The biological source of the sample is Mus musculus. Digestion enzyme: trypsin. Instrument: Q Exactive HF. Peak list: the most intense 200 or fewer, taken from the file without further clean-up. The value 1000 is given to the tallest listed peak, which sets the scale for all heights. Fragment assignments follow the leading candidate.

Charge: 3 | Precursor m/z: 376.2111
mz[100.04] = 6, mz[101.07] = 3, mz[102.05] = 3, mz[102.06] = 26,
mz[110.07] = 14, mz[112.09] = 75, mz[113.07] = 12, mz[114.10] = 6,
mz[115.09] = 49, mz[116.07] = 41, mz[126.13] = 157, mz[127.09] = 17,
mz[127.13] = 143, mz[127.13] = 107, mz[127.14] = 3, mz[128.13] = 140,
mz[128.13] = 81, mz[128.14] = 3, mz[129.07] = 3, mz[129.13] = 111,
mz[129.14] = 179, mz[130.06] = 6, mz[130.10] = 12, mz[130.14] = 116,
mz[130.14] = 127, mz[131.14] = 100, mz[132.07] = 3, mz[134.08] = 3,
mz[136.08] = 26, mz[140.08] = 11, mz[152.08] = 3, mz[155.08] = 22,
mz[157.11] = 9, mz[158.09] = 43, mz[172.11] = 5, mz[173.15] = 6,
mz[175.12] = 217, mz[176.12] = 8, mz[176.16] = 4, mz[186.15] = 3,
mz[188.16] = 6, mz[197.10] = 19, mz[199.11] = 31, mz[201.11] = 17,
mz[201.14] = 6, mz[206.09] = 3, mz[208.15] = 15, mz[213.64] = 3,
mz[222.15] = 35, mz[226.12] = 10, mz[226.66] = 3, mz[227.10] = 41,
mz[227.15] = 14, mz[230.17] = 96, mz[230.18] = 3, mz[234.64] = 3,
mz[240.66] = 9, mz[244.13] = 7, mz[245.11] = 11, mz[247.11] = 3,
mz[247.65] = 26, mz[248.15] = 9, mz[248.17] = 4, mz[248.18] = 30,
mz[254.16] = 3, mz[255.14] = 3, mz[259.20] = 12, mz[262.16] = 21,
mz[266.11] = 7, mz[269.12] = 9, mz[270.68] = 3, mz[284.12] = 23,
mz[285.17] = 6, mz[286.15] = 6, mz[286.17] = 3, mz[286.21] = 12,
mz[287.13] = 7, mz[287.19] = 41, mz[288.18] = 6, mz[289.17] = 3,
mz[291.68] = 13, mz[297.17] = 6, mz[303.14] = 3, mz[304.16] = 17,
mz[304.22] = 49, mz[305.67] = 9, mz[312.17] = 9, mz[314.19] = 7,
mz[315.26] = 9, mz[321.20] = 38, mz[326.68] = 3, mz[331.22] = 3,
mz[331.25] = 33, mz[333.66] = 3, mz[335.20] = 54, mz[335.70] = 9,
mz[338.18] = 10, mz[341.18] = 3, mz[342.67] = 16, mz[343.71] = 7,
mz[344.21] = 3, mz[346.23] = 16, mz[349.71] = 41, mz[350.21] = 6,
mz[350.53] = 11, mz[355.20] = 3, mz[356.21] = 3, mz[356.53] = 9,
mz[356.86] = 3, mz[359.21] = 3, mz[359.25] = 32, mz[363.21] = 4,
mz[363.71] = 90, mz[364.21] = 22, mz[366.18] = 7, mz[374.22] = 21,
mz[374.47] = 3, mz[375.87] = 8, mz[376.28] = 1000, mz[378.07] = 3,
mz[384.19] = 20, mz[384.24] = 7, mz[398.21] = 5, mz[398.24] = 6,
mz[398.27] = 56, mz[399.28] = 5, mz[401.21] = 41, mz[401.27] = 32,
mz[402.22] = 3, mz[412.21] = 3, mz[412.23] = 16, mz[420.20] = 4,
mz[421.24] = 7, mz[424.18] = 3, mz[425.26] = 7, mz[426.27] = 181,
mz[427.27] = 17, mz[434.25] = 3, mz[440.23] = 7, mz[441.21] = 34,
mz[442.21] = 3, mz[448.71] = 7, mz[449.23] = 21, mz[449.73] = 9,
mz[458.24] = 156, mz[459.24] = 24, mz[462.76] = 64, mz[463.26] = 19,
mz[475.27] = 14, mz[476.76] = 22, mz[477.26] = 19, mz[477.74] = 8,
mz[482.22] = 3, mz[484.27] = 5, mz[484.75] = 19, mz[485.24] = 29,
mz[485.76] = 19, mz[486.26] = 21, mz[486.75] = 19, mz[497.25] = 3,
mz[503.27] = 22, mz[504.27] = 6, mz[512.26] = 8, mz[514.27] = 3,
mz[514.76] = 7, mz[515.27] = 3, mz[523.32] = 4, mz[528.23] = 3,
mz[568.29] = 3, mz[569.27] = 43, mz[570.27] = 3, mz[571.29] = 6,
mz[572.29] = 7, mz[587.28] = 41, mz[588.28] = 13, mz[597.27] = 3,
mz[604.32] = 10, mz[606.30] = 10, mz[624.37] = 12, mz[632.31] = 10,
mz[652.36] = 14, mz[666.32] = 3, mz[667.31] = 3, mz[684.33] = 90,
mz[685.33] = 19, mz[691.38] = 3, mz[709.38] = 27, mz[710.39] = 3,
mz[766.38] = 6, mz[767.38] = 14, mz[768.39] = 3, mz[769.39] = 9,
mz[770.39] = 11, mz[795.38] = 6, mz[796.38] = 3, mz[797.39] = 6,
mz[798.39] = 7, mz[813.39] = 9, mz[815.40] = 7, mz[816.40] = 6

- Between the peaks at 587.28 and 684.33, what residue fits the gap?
  The residue matching the gap of 97.05 is proline (P), residue mass 97.05.

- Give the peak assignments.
  175.12 y1, 426.27 b2-NH3, 129.14 reporter, 126.13 reporter, 458.24 y4, 127.13 reporter, 128.13 reporter, 130.14 reporter, 130.14 reporter, 129.13 reporter, 127.13 reporter, 131.14 reporter, 230.17 tag ion, 684.33 y6, 363.71 b5(2+), 128.13 reporter, 112.09 R-NH3 immonium, 335.20 b4(2+), 569.27 y5-H2O, 158.09 y1-NH3, 401.21 y3, 587.28 y5, 287.19 b1, 227.10 PE internal, 222.15 b2(2+), 441.21 y4-NH3, 199.11 PE-CO internal, 709.38 b5-NH3, 102.06 E immonium, 459.24 y4 13C, 284.12 PEG internal, 476.76 b7(2+), 364.21 b5(2+) 13C, 155.08 GP internal, 262.16 b3-NH3(2+), 384.19 y3-NH3, 477.26 b7(2+) 13C, 685.33 y6 13C, 127.09 GP-CO internal, 201.11 y3(2+), 427.27 b2-NH3 13C, 304.16 y2, 342.67 y6(2+), 412.23 b6(2+), 652.36 b4-NH3, 588.28 y5 13C, 259.20 a1, 335.70 b4(2+) 13C, 157.11 y1-H2O, 176.12 y1 13C, 266.11 PEG-H2O internal, 440.23 y4-H2O, 287.13 y2-NH3, 286.15 y2-H2O, 523.32 b3-NH3, 710.39 b5-NH3 13C, 355.20 b5-NH3(2+), 326.68 b4-NH3(2+), 412.21 y7-NH3(2+), 570.27 y5-H2O 13C, 666.32 y6-H2O, 127.14 reporter, 667.31 y6-NH3, 333.66 y6-H2O(2+), 402.22 y3 13C, 442.21 y4-NH3 13C, 213.64 b2-NH3(2+), 128.14 reporter, 270.68 b3(2+), 254.16 RP internal

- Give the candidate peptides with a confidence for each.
  [TMT6plex]-GRPEGPER [0.99]

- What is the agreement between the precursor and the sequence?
  With a calculated m/z of 376.2104, the error comes to +1.9 ppm.